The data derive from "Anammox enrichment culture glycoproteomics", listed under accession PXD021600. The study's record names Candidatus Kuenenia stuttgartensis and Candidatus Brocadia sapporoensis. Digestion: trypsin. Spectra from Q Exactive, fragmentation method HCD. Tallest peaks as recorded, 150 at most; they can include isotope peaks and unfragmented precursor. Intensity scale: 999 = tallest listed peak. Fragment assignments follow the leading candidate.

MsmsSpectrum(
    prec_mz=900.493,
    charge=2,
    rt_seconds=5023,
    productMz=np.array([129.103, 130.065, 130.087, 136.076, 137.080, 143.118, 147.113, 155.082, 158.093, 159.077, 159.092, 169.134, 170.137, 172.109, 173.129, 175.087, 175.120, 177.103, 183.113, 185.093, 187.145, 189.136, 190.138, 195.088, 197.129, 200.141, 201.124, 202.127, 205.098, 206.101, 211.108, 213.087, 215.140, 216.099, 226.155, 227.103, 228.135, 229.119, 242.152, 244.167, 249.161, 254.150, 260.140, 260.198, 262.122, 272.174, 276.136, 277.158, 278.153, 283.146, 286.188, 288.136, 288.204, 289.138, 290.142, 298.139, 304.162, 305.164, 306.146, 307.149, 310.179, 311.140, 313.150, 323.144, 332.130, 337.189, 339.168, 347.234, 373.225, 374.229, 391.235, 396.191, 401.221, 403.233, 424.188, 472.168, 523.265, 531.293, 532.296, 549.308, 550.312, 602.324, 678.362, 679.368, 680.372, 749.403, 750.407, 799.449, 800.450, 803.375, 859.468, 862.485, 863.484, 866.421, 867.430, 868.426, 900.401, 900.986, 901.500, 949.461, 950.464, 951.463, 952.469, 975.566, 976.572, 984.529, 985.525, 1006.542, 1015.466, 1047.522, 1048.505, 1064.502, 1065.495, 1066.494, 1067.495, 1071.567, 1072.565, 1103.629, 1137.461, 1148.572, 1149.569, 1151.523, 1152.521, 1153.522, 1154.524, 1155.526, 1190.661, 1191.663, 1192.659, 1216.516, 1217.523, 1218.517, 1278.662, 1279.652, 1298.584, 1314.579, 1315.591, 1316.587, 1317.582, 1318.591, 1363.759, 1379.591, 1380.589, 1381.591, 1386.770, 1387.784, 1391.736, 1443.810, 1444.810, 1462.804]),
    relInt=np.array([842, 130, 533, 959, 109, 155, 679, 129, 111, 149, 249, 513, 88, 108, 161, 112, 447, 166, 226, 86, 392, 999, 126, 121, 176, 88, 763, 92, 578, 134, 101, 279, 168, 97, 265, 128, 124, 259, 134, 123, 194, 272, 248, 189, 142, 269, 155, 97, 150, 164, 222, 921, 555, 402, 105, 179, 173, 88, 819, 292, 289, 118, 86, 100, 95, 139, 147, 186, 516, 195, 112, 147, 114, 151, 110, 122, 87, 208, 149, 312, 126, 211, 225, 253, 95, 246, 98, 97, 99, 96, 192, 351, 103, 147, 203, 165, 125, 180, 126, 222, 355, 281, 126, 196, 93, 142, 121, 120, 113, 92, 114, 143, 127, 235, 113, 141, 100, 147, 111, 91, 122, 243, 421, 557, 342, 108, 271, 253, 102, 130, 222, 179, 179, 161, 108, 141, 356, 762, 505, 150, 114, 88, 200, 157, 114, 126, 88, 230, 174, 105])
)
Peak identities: 189.136: y1, 286.188: y2, 373.225: y3, 602.324: y5, 749.403: y6, 862.485: y7, 975.566: y8, 1103.629: y9, 1190.661: y10, 1386.770: y12, 1443.810: y13, 229.119: b2, 172.109: y1-NH3, 211.108: b2-H2O, 339.168: b3-H2O, 396.191: b4-H2O, 201.124: a2, 190.138: y1+i, 202.127: a2+i, 374.229: y3+i, 750.407: y6+i, 863.484: y7+i, 976.572: y8+i, 1191.663: y10+i, 1192.659: y10+2i, 1387.784: y12+i, 1444.810: y13+i
Best match: EVQGPVSQILFTQSPR[+14.0157] (prob. 85%)
Modifications: methylation on R16
Elemental formula: C80H130N22O25
Theoretical neutral mass: 1798.9577 Da
Intensity explained: 19%
Bonds covered: 12 of 15
Protein's organism: Kuenenia stuttgartiensis
Order not fixed by the main ion series: E1-V2, P5-V6, T12-Q13